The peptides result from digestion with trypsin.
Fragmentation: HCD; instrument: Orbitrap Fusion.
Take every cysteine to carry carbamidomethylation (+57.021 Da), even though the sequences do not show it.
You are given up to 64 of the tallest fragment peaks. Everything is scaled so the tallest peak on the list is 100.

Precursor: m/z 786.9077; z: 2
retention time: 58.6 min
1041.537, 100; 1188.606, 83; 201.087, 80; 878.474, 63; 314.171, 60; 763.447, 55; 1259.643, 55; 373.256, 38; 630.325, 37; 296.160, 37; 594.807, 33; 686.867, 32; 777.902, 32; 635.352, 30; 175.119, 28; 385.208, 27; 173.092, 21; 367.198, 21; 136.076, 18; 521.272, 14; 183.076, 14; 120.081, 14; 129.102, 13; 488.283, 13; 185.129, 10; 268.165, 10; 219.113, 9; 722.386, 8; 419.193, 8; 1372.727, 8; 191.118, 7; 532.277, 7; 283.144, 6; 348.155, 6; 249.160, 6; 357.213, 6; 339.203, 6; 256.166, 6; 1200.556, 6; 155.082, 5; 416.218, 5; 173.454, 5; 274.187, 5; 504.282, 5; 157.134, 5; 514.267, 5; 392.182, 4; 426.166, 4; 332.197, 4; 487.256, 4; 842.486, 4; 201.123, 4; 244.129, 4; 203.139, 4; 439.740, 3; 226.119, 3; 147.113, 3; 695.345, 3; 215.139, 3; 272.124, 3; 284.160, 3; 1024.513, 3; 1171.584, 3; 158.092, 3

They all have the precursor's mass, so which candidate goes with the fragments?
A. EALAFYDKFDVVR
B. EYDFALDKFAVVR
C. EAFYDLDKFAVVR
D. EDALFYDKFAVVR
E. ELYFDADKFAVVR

The answer is A. Ion types: b and y; matched: 23 for A, 5 for B, 9 for C, 5 for D and 5 for E.

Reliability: very high
Interpreted peaks:
y8: 1041.54
y9: 1188.61
b2: 201.09
y7: 878.47
b3: 314.17
y6: 763.45
y10: 1259.64
y3: 373.26
y10++: 630.33
b3-H2O: 296.16
y9++: 594.81
y11++: 686.87
precursor-H2O++: 777.90
y5: 635.35
y1: 175.12
b4: 385.21
a2: 173.09
b4-H2O: 367.20
Imm-Y: 136.08
y8++: 521.27
b2-H2O: 183.08
Imm-F: 120.08
y4: 488.28
internal-AL: 185.13
internal-AF: 219.11
y12++: 722.39
y11: 1372.73
internal-AF-CO: 191.12
b5: 532.28
a4: 357.21
internal-ALA: 256.17
b10: 1200.56
y2: 274.19
a5: 504.28
internal-AL-CO: 157.13
b5-H2O: 514.27
internal-FYD: 426.17
internal-LAF: 332.20
internal-DK: 244.13
y7++: 439.74
b6: 695.35
y8-NH3: 1024.51
y9-NH3: 1171.58
y1-NH3: 158.09